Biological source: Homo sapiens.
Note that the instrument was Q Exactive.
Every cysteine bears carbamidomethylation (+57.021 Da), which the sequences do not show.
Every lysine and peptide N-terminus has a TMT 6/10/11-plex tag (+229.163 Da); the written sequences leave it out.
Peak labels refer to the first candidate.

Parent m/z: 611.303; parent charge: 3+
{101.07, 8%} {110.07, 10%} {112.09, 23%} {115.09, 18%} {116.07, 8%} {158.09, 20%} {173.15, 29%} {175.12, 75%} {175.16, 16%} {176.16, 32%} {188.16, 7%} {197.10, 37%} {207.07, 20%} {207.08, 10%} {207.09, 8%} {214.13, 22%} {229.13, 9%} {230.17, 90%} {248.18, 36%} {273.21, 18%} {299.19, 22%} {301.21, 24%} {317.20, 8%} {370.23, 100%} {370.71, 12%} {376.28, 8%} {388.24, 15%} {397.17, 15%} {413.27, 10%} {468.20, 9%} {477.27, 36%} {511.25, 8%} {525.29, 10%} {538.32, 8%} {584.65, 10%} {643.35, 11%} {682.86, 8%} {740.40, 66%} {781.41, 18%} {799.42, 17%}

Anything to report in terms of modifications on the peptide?
Yes. To be listed: phosphorylation on S2.

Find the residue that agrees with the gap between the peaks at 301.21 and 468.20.
Here the gap is 166.99, a match for serine (S) with phosphorylation with its residue mass of 167.00.

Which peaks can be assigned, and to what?
175.12 y1 | 643.35 y6 | 740.40 y7 | 370.71 y7^2 | 477.27 y9^2 | 682.86 y13^2 | 301.21 b1 | 468.20 b2 | 158.09 y1-NH3 | 229.13 y2-NH3 | 370.23 b2-H3PO4 | 538.32 b4-H3PO4 | 781.41 b6-H3PO4 | 273.21 a1 | 214.13 int. GR | 101.07 Imm-Q | 112.09 Imm-R-NH3 | 230.17 intact tag

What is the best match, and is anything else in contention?
AS[+79.9663]PAQDGRPPQTAAR (confidence 99%)